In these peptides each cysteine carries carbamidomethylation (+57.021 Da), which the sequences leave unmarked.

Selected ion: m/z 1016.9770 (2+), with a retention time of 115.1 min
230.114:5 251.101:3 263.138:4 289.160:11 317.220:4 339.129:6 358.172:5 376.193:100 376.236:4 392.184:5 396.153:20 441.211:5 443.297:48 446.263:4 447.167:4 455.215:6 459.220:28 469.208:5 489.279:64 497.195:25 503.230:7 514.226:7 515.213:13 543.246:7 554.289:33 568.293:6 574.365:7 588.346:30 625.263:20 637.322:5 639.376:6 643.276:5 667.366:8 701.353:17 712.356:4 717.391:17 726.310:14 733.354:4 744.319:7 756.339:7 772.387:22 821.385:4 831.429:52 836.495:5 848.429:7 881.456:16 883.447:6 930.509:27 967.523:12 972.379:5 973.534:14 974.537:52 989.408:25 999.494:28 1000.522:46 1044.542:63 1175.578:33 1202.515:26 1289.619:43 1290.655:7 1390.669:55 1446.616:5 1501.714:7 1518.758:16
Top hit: (-17.03)-QTGSGTQTNMNVNEVISNR (secure)
Elemental formula: C80H133N27O33S; Source protein: Fumarate hydratase, mitochondrial (FH, P07954); Species: Homo sapiens; Neutral mass: 2031.939 Da; Residues the ladder does not order: Q1-T6, N18-R19
Labelled peaks: y2 = 289.160; y3 = 376.193; y4 = 489.279; y5 = 588.346; y6 = 717.391; y7 = 831.429; y8 = 930.509; y9 = 1044.542; y10 = 1175.578; y11 = 1289.619; y12 = 1390.669; y13 = 1518.758; b6 = 515.213; b7 = 643.276; b8 = 744.319; b10 = 989.408; b12 = 1202.515; y13-17 = 1501.714; b4-18 = 339.129; b5-18 = 396.153; b6-18 = 497.195; b7-18 = 625.263; b8-18 = 726.310; b10-17 = 972.379; TQ internal = 230.114

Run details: Origin (species): Homo sapiens. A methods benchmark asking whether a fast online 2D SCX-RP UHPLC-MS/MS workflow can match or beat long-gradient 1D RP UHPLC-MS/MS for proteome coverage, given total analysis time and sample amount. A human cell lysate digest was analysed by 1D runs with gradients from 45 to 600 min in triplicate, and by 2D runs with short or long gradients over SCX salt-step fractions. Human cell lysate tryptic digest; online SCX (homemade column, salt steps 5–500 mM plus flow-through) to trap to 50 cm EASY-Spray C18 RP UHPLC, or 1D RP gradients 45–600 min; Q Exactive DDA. Sample details: run type: fraction series; material: cell lysate tryptic digest; method: 2D SCX-RP UHPLC-MS/MS, long gradients; fraction: SCX flow-through. The fragments were produced by HCD.